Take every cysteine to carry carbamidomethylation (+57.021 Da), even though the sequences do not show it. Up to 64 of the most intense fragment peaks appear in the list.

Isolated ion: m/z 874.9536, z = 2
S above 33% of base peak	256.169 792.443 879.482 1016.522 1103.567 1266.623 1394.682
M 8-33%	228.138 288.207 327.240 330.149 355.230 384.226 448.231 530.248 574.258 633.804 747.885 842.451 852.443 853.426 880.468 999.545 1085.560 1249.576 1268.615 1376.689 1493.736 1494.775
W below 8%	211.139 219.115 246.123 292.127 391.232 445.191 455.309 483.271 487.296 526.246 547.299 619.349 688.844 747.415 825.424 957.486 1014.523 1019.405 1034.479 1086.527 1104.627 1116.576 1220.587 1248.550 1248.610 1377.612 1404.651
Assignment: VGVVQYSHSGTFQAIR, almost certain, 99%
Chemical formula: C78H121N23O23; Calculated monoisotopic mass: 1747.9006 Da; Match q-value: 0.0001; Measured neutral mass: 1747.893 Da
Labelled peaks: y10+ (1103.57); y11+ (1266.62); y8+ (879.48); y9+ (1016.52); y7+ (792.44); y12+ (1394.68); b3+ (256.17); internal GVVQ (384.23); a4+ (327.24); y10-H2O+ (1085.56); y12-H2O+ (1376.69); b4+ (355.23); b8-NH3+ (853.43); y2+ (288.21); y11++ (633.80); b8-H2O+ (852.44); y11-NH3+ (1249.58); y13+ (1493.74); y15++ (825.42); b9+ (957.49); y4+ (487.30); y12-H2O++ (688.84); y10-NH3+ (1086.53); y11-H2O+ (1248.61)

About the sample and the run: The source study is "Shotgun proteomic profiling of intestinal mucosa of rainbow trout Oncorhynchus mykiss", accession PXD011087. The analysed material came from Oncorhynchus mykiss. Sample conditions: material: posterior intestinal mucosa; treatment: mock exposure (sterile tryptic soya broth); time: 3 days post exposure; extract: FASP tryptic digest. Peptides were generated by digestion with trypsin. MS/MS acquired on TripleTOF 5600.